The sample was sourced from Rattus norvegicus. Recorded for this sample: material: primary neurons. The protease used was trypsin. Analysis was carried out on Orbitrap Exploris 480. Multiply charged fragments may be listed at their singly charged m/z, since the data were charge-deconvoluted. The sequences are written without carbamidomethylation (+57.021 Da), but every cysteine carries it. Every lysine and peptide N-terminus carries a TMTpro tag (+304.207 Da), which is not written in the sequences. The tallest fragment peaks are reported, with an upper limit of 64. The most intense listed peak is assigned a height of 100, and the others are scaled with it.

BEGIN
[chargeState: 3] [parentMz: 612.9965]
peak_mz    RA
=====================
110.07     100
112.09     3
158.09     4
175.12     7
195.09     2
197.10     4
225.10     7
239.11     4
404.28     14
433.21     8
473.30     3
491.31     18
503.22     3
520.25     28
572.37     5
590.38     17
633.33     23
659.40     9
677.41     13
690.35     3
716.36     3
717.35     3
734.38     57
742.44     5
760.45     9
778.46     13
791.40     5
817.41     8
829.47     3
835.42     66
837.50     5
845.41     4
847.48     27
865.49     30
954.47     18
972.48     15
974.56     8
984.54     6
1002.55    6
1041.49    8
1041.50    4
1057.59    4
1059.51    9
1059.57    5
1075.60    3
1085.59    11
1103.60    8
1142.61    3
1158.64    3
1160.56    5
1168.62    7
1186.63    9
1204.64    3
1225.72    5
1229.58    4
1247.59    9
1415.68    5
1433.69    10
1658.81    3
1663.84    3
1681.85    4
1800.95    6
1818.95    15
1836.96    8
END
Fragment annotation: 175.12: y1, 433.21: y5, 520.25: y6, 633.33: y7, 734.38: y8, 835.42: y9, 972.48: y10, 1059.51: y11, 1160.56: y12, 1247.59: y13, 1433.69: y15, 717.35: y15²⁺, 404.28: b1, 491.31: b2, 590.38: b3, 677.41: b4, 778.46: b5, 865.49: b6, 1002.55: b7, 1103.60: b8, 1204.64: b9, 158.09: y1-NH3, 503.22: y6-NH3, 716.36: y8-H2O, 817.41: y9-H2O, 954.47: y10-H2O, 1041.50: y11-H2O, 1229.58: y13-H2O, 1415.68: y15-H2O, 473.30: b2-H2O, 572.37: b3-H2O, 659.40: b4-H2O, 760.45: b5-H2O, 847.48: b6-H2O, 984.54: b7-H2O, 1085.59: b8-H2O, 1186.63: b9-H2O, 837.50: a6, 974.56: a7, 1075.60: a8, 1836.96: precursor, 197.10: SH-CO internal, 225.10: SH internal, 239.11: HT internal, 110.07: H immonium, 112.09: R-NH3 immonium
Putative peptide: VSVSTSHTTISGGGSR
Confidence: 0.99
Next best: none in contention
Mods: only the fixed ones
Molecular formula: C69[13C]7H130N22[15N]2O28
Calculated mass: 1835.9662 Da
Intensity explained: 88%
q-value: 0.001
Source protein: Keratin, type II cytoskeletal 1 (KRT1, P04264)
Position in protein: 503-518
Protein's organism: Homo sapiens
Termini: one end was not made by the enzyme